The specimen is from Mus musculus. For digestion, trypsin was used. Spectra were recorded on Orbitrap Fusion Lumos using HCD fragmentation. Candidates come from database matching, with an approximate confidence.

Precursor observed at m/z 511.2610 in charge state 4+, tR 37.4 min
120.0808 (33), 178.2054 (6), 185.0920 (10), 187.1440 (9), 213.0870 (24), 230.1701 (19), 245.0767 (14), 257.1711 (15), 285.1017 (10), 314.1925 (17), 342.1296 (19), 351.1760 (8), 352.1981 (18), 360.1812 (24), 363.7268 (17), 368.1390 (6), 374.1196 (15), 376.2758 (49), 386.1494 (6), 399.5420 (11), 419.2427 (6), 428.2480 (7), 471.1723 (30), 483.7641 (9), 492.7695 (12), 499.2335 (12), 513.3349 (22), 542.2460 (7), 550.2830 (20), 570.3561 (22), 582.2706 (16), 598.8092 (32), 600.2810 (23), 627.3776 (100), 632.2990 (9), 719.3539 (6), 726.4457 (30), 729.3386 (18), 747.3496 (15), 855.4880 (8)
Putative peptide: TIHM[Oxidation]TFVPDEEVGGHK[TMT6plex] (almost certain)
Mods: oxidation on M4 and a TMT 6/10/11-plex tag on K16; Monoisotopic mass: 2041.0142 Da; Mass error: +0.4 ppm; Cleavages seen: 13 of 15; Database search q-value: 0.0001; Protein: Aminoacylase-1 (Acy1, Q99JW2); Taxon: Mus musculus; Neutral mass: 2041.015 Da; Order not fixed by the main ion series: T1-H3
Fragment ions:
- 376.2758: y1+
- 513.3349: y2+
- 257.1711: y2++
- 570.3561: y3+
- 627.3776: y4+
- 314.1925: y4++
- 726.4457: y5+
- 363.7268: y5++
- 855.4880: y6+
- 428.2480: y6++
- 492.7695: y7++
- 550.2830: y8++
- 598.8092: y9++
- 399.5420: y9+++
- 352.1981: b3+
- 499.2335: b4+
- 600.2810: b5+
- 747.3496: b6+
- 419.2427: y6-H2O++
- 483.7641: y7-H2O++
- 582.2706: b5-H2O+
- 729.3386: b6-H2O+
- 187.1440: a2+
- 719.3539: a6+
- 185.0920: PD-CO internal
- 213.0870: PD internal
- 245.0767: DE internal
- 285.1017: HM[Oxidation] internal
- 342.1296: PDE internal
- 351.1760: VGGH internal
- 368.1390: HM[Oxidation]T-H2O internal
- 374.1196: DEE internal
- 386.1494: HM[Oxidation]T internal
- 471.1723: PDEE internal
- 120.0808: imm(F)
- 230.1701: whole tag